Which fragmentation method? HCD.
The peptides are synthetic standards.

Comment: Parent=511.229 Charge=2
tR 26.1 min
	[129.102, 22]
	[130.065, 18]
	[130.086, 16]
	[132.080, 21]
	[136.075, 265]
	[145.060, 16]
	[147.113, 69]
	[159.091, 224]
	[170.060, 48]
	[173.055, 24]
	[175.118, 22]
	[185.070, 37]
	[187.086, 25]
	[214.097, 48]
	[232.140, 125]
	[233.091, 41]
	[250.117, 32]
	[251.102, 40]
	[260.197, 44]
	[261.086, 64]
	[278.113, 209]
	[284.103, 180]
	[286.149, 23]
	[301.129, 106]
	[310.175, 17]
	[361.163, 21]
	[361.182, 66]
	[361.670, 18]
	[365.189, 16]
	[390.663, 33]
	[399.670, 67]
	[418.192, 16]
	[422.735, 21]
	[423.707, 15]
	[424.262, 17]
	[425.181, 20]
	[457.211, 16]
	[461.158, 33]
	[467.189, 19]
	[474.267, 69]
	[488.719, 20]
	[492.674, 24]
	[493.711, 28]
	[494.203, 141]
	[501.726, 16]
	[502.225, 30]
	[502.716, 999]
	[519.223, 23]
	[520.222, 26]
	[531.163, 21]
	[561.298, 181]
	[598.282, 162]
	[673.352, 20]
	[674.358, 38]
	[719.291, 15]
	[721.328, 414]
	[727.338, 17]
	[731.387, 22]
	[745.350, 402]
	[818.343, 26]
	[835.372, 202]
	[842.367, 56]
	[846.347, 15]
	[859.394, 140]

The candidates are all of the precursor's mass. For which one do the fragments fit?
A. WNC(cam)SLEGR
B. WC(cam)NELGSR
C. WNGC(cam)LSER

Option A. How many b and y ions match? 10 for A, 5 for B and 6 for C.

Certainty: very strong
Labelled peaks: immonium W (159.09) | y1 (175.12) | y2 (232.14) | b2-NH3 (284.10) | b2 (301.13) | y3 (361.18) | y7++ (418.19) | b3 (461.16) | y4 (474.27) | parent-H2O++ (502.23) | parent-NH3++ (502.72) | b4-NH3 (531.16) | y5 (561.30) | y6 (721.33) | y7-NH3 (818.34) | y7 (835.37)